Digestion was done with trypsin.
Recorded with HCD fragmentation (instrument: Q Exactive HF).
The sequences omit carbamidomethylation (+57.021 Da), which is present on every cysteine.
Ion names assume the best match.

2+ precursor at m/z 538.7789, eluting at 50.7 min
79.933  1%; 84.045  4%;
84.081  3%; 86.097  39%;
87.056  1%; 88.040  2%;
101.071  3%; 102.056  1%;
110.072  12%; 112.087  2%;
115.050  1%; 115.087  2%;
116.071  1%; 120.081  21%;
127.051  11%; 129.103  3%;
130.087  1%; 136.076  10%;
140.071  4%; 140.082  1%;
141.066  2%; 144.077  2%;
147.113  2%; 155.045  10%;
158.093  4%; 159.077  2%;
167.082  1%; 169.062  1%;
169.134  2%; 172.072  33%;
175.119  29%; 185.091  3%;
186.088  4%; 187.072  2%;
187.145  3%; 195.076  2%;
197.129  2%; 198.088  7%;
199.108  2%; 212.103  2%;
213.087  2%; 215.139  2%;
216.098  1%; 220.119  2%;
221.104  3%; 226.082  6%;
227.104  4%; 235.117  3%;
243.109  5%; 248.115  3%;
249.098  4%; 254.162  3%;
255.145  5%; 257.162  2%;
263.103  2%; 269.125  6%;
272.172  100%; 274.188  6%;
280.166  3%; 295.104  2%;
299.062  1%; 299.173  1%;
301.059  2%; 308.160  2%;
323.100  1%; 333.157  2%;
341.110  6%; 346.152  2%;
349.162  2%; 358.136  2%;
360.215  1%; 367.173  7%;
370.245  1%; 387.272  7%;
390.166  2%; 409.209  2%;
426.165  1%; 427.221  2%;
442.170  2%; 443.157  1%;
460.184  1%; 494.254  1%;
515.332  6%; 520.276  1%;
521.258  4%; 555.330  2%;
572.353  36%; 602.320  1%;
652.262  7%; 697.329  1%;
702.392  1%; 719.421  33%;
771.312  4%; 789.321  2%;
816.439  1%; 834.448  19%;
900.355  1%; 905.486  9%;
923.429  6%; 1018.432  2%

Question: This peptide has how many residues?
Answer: A total of 10 residues.

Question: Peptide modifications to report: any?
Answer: No modifications to list.

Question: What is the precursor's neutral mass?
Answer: Applying (m/z − 1.00728) × 2 yields 1075.543 Da.

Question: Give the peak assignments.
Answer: 84.045 = Q-NH3 immonium, 86.097 = L/I immonium, 87.056 = N immonium, 88.040 = D immonium, 101.071 = Q immonium, 112.087 = R-NH3 immonium, 120.081 = F immonium, 144.077 = a2, 155.045 = b2-NH3, 158.093 = y1-NH3, 159.077 = internal AD-CO, 172.072 = b2, 175.119 = y1, 186.088 = internal NA, 187.072 = internal AD, 226.082 = b3-NH3, 243.109 = b3, 257.162 = y2-NH3, 263.103 = internal DF, 274.188 = y2, 299.173 = internal GQI, 333.157 = internal FGQ, 341.110 = b4-NH3, 358.136 = b4, 360.215 = y6++, 370.245 = y3-NH3, 387.272 = y3, 515.332 = y4, 555.330 = y5-NH3, 572.353 = y5, 702.392 = y6-NH3, 719.421 = y6, 816.439 = y7-H2O, 834.448 = y7, 905.486 = y8

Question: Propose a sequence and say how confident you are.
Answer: GNADFGQIVR
Certainty: secure

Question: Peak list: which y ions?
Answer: y1, y2, y3, y4, y5, y6, y7 and y8.

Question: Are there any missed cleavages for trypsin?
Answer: No site was missed.

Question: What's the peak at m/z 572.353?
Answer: The peak at m/z 572.353 belongs to y5, i.e. the last 5 residues (GQIVR), charge 1+.

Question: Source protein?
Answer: Putative lipoprotein (PBR_1749, D8DYC8), residues 99 to 108.